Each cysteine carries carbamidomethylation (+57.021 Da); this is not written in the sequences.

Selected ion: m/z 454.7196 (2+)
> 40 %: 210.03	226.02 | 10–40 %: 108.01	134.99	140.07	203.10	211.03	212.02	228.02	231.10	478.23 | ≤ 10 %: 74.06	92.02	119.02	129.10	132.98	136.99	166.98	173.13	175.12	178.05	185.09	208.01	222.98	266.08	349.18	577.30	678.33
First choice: TETVESSR
P(correct): 99%
Intensity explained: 19%
Cleavages seen: 5 of 7
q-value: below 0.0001
Species: Streptococcus pneumoniae
Measured neutral mass: 907.425 Da
Peak assignments:
- a1, 74.06
- y1, 175.12
- a2, 203.10
- b2, 231.10
- y3, 349.18
- y4, 478.23
- y5, 577.30
- y6, 678.33

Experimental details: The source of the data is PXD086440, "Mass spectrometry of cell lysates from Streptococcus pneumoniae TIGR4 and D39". The study's record names Streptococcus pneumoniae TIGR4 and Streptococcus pneumoniae D39. The digestion used trypsin. The instrument in this experiment was Q Exactive HF.